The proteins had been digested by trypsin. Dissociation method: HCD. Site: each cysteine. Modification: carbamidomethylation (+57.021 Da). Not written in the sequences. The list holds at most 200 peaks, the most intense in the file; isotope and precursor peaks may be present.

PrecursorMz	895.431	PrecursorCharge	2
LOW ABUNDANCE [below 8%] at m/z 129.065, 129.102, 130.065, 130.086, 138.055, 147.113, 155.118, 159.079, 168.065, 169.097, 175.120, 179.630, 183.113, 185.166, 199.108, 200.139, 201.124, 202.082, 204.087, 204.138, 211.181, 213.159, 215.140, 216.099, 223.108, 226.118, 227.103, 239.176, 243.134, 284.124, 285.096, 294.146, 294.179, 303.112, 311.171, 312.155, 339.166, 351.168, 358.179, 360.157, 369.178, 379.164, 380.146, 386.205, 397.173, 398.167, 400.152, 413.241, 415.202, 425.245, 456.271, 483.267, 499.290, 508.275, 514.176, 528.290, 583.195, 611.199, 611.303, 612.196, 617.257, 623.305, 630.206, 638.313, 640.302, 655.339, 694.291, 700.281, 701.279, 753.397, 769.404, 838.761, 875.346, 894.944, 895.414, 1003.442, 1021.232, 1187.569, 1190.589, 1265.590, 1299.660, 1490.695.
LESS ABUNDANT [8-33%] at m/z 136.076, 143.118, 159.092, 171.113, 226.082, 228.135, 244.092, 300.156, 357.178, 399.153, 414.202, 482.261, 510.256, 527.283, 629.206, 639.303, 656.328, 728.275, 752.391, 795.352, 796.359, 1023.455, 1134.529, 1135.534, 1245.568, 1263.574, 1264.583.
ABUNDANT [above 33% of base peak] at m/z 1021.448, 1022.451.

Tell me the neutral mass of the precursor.
It is 1788.847 Da, since (m/z − 1.00728) × 2 gives that value.

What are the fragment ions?
y1-H2O (129.10) | y1-NH3 (130.09) | a2 (143.12) | y1 (147.11) | b2 (171.11) | internal-PE-CO (199.11) | internal-NI-CO (200.14) | internal-LE-CO (215.14) | internal-EN-CO (216.10) | internal-EN-H2O (226.08) | internal-PE (227.10) | internal-NI (228.14) | internal-LE (243.13) | internal-EN (244.09) | internal-PEG (284.12) | y2 (294.18) | b3 (300.16) | internal-LEN-H2O (339.17) | internal-LEN (357.18) | internal-LEN iso1 (358.18) | a4 (386.21) | b4-NH3 (397.17) | internal-PEGD (399.15) | internal-PEGD iso1 (400.15) | b4 (414.20) | b4 iso1 (415.20) | a5 (499.29) | y4 (508.28) | b5-NH3 (510.26) | internal-PEGDD (514.18) | b5 (527.28) | b5 iso1 (528.29) | y5 (623.31) | internal-PEGDDD (629.21) | internal-PEGDDD iso1 (630.21) | b6-H2O (638.31) | b6-NH3 (639.30) | b6-NH3 iso1 (640.30) | b6 (656.33) | b7-NH3 (752.39) | b7-NH3 iso1 (753.40) | b7 (769.40) | y7 (795.35) | y7 iso1 (796.36) | y9-H2O (1003.44) | y9 (1021.45) | y9 iso1 (1022.45) | y9 iso2 (1023.46) | y10 (1134.53) | y10 iso1 (1135.53) | y11-H2O (1245.57) | y11 (1263.57) | b12-H2O (1264.58) | b12-H2O iso1 (1265.59) | y13 (1490.70)

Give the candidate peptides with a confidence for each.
{"GLENIEIPEGDDDVFK": 0.99}

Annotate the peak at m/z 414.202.
The peak at m/z 414.202 is assigned to b4, which represents the first 4 residues (GLEN), charge 1+.